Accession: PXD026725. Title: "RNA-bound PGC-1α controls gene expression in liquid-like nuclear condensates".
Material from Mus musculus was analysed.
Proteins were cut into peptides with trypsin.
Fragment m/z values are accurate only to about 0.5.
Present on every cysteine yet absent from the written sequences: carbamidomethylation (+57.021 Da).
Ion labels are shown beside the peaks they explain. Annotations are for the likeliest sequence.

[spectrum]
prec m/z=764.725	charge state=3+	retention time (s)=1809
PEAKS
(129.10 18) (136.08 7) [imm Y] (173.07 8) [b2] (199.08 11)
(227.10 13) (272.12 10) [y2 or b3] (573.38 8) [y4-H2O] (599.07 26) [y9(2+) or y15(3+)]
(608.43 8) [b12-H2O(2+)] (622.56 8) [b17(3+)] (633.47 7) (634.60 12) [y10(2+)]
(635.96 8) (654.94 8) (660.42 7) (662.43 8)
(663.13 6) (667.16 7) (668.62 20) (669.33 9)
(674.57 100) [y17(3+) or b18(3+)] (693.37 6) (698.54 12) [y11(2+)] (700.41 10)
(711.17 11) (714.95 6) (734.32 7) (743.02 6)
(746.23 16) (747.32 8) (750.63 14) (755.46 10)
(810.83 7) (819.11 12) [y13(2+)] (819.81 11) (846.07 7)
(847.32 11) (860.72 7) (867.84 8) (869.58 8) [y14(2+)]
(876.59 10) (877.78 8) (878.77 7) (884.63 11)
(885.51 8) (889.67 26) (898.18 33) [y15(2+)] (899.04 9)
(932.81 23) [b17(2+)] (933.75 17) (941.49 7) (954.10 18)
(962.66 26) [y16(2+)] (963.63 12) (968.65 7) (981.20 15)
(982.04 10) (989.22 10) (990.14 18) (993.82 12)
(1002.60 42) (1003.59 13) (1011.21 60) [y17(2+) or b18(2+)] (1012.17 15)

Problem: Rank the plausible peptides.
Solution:
1. DGVPEGTQLQAHRNPTYRPR, probability 99%

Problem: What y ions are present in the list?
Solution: y10, y11, y13, y14, y15 and y16.

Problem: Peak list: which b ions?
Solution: b2 and b17.